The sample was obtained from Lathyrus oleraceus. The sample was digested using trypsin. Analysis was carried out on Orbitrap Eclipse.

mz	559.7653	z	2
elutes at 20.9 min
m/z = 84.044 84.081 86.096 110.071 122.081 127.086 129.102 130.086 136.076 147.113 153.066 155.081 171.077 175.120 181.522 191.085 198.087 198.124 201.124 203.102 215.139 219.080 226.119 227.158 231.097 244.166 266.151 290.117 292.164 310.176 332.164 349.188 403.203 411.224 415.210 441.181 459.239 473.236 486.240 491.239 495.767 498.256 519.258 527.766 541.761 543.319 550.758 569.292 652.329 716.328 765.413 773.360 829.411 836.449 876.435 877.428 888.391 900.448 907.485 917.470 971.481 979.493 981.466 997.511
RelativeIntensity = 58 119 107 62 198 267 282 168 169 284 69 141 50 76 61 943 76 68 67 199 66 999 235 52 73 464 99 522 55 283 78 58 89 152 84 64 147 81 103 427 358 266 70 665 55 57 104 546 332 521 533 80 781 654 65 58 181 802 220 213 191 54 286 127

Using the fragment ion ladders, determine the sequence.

For the precursor at m/z 559.7653 in charge state 2+, the neutral mass is 1117.516 Da.

y ladder (C-terminus first), start = water + proton (19.018):
y1 147.113: +128.095 = K
y2 310.176: +163.063 = Y
y3 411.224: +101.048 = T
y4 498.256: +87.032 = S
y5 569.292: +71.036 = A
y6 716.328: +147.036 = M(+15.99)
y7 829.411: +113.083 = L/I
y8 900.448: +71.037 = A
y9 971.481: +71.033 = A
Spacing between the final y ion and MH+: 147.04 = M(+15.99)

b series read N-terminus first; origin at a proton (1.007):
b2 219.080: +218.073 = possibly A + M(+15.99), or M + S
b3 290.117: +71.037 = A
b4 403.203: +113.086 = L/I

The match is M(ox)AALM(ox)ASTYK (calculated mass 1117.515 Da). The ladders do not distinguish L from I.

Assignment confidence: 0.99
Peak identities:
ion	m/z
b2	219.080
a2	191.085
y8	900.448
y7	829.411
precursor-CH4SO++	527.766
y8-CH4SO	836.449
y5	569.292
y7-CH4SO	765.413
b3	290.117
y6	716.328
y6-CH4SO	652.329
y1	147.113
y2	310.176
y1-H2O	129.102
y4	498.256
b3-CH4SO	226.119
y9-CH4SO	907.485
y9	971.481
Y immonium	136.076
y1-NH3	130.086
y3	411.224
b2-CH4SO	155.081
K-NH3 immonium	84.081
L/I immonium	86.096
precursor-H2O++	550.758
b5-CH4SO	486.240
b4	403.203
y7++	415.210
int. ALM(ox)	332.164
y2-H2O	292.164